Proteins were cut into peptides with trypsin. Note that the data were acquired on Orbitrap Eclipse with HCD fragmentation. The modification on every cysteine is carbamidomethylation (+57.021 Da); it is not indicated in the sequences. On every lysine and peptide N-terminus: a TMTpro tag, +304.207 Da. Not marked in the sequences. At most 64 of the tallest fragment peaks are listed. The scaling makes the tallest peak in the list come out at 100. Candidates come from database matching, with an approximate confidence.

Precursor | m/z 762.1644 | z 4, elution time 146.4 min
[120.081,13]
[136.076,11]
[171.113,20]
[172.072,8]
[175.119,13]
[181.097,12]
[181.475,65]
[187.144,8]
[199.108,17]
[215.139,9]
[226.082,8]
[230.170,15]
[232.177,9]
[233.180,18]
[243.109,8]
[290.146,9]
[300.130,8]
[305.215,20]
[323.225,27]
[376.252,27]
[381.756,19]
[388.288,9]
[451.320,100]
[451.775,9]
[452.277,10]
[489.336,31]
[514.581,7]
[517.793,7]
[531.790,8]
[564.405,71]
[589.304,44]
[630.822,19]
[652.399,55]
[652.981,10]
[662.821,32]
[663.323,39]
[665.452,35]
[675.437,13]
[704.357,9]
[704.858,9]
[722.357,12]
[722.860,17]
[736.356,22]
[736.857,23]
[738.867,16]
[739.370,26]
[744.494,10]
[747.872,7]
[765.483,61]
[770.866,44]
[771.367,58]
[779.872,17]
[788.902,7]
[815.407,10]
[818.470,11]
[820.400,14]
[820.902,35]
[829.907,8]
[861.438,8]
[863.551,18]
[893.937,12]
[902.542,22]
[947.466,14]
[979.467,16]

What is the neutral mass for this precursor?
Neutral mass: 3044.628 Da; formula: (m/z − 1.00728) × 4.

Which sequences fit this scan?
AIYIHCDM[Oxidation]FSVQNGLLTPTLK 99%

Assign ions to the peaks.
451.320 is y1; 564.405 is y2; 665.452 is y3; 381.756 is y4++; 863.551 is y5; 376.252 is b1; 489.336 is b2; 652.399 is b3; 765.483 is b4; 902.542 is b5; 451.775 is b5++; 531.790 is b6++; 589.304 is b7++; 662.821 is b8++; 736.356 is b9++; 779.872 is b10++; 744.494 is y4-H2O; 770.866 is b10-H2O++; 820.400 is b11-H2O++; 171.113 is internal-GL; 172.072 is internal-NG; 181.097 is internal-TP-H2O; 187.144 is internal-LT-CO; 199.108 is internal-TP; 215.139 is internal-LT; 243.109 is internal-QN; 300.130 is internal-QNG; 120.081 is immonium F; 136.076 is immonium Y; 305.215 is cleaved tag; 452.277 is b5++ 13C; 663.323 is b8++ 13C; 736.857 is b9++ 13C; 771.367 is b10-H2O++ 13C

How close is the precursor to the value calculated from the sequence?
Theory gives m/z 762.1654; the error is then -1.3 ppm.

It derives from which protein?
Long-chain-fatty-acid--CoA ligase 6 (Acsl6, Q91WC3, Mus musculus), residues 655 to 675.

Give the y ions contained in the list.
y1, y2, y3, y4 and y5.

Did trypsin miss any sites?
No, none.